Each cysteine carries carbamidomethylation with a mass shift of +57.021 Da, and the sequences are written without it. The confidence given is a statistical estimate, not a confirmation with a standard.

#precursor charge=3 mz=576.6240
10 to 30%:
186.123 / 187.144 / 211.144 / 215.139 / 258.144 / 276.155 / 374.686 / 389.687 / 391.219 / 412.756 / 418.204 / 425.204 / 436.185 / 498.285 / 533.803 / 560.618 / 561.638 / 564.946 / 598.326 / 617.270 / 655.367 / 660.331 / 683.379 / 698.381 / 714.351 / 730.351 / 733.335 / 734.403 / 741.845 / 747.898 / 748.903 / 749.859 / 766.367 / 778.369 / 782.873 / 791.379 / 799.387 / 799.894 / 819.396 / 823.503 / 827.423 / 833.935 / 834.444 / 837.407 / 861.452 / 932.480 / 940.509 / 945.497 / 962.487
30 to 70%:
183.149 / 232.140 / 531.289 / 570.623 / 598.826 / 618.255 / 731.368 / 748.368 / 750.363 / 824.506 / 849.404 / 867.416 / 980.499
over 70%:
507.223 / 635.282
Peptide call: KVSIEAGSALIQACEK + an aluminium ion in place of three protons (+23.958 Da) (site open)
Estimated probability: 90%
Species: Chaetomium thermophilum
Matched peaks: {"y2": 276.155, "y3": 436.185, "y4": 507.223, "y5": 635.282, "y6": 748.368, "y6++": 374.686, "y7": 861.452, "y8": 932.480, "b9": 867.416, "b10": 980.499, "b15++": 791.379, "y2-H2O": 258.144, "y5-H2O": 617.270, "y5-NH3": 618.255, "y6-H2O": 730.351, "y14-H2O++": 741.845, "b2-NH3": 211.144, "b8-H2O": 778.369, "b8-H2O++": 389.687, "b9-H2O": 849.404, "b9-H2O++": 425.204, "b10-H2O": 962.487, "b15-NH3++": 782.873, "p-H2O+++": 570.623}

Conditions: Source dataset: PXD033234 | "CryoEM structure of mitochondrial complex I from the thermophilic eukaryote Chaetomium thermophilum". Taxonomy: Thermochaetoides thermophila. Sample conditions: material: purified mitochondrial complex I. Protein cleavage by trypsin. Spectra were recorded on Orbitrap Fusion Lumos using HCD fragmentation.